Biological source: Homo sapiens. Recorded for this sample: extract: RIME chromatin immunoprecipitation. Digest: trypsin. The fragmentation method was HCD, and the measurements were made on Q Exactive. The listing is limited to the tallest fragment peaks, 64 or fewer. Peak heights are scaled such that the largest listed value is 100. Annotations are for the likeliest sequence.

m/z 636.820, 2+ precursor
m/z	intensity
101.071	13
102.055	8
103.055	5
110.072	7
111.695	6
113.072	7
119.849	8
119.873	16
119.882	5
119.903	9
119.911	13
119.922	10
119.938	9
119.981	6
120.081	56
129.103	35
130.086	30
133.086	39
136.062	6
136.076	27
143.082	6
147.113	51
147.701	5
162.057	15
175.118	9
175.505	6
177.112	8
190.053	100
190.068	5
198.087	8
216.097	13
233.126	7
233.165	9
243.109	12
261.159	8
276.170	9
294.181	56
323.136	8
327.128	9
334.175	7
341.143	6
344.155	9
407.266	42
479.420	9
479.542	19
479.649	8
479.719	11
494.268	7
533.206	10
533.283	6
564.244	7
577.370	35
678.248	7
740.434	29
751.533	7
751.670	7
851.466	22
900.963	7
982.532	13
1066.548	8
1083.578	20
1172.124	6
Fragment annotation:
147.113: y1
294.181: y2
407.266: y3
577.370: y5
740.434: y6
982.532: y8
1083.578: y9
190.053: b1
533.206: b4
129.103: y1-H2O
130.086: y1-NH3
276.170: y2-H2O
851.466: y7-NH3
1066.548: y9-NH3
341.143: b3-CH4SO
678.248: b5-H2O
162.057: a1
198.087: int(TN-H2O)
216.097: int(TN)
233.165: int(LF-CO)
243.109: int(NQ)
261.159: int(LF)
334.175: int(YGI)
344.155: int(TNQ)
101.071: immonium Q
120.081: immonium F
136.076: immonium Y
First choice: (ac)-M(ox)TNQYGILFK
Confidence: 99%
Modifications: acetylation on the N-terminus and oxidation on M1 | Elemental formula: C58H89N13O17S | Calculated monoisotopic mass: 1271.6220 Da | Matched intensity: 67% | Cleavages seen: 7 of 9 | Protein's organism: Homo sapiens | Stretches of unproven order: N3-Q4, G6-I7